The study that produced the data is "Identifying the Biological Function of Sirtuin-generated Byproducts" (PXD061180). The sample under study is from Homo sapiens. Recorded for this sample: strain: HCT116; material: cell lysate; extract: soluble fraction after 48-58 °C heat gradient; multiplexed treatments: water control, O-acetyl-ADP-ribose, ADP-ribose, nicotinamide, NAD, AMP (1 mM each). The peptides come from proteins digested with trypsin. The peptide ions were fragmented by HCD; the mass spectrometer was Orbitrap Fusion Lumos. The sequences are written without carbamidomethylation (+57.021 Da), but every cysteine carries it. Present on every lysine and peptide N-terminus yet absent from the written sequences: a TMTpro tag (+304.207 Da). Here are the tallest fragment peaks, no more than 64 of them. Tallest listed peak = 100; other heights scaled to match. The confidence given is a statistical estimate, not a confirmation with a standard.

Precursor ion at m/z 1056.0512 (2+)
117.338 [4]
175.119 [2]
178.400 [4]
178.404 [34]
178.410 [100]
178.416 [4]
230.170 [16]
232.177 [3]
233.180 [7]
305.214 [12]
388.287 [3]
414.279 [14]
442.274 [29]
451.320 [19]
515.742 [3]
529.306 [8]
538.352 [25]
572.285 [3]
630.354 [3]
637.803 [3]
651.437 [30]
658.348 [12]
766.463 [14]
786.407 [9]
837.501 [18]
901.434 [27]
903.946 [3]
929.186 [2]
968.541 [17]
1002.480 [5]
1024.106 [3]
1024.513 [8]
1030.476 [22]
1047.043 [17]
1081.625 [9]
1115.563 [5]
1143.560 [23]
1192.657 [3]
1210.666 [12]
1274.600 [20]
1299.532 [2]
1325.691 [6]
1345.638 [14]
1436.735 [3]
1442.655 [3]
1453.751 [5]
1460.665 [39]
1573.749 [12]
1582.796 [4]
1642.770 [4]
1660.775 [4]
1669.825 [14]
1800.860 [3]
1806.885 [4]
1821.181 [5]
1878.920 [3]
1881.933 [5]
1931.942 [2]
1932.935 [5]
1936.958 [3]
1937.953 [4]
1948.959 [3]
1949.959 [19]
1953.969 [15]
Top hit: HSEQDELMADISK
Estimated probability: 0.99
Mods: only the fixed ones
Chemical formula: C77[13C]14H149N19[15N]4O31S
Error: +0.8 ppm
Explained intensity: 64%
Backbone bonds with an ion: 12 of 12
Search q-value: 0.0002
Protein match: Melanoma inhibitory activity protein 2 (MIA2, Q96PC5)
Position in protein: 767-779
Observed mass: 2110.088 Da
Stretches of unproven order: none
Identified fragments: 1460.665 = b10, 651.437 = y3, 442.274 = b1, 901.434 = b5, 538.352 = y2, 1143.560 = b7, 1030.476 = b6, 1274.600 = b8, 451.320 = y1, 837.501 = y5, 1047.043 = p-H2O^2, 968.541 = y6, 1669.825 = y12, 1345.638 = b9, 414.279 = a1, 766.463 = y4, 1210.666 = y8, 305.214 = whole tag, 1573.749 = b11, 658.348 = b3, 1081.625 = y7, 786.407 = b4, 529.306 = b2, 1325.691 = y9, 1002.480 = a6, 1115.563 = a7, 1453.751 = y10, 1582.796 = y11, 1660.775 = b12, 1642.770 = b12-H2O, 515.742 = b6^2, 630.354 = a3, 1442.655 = b10-H2O, 1436.735 = y10-NH3, 572.285 = b7^2, 637.803 = b8^2, 1192.657 = y8-H2O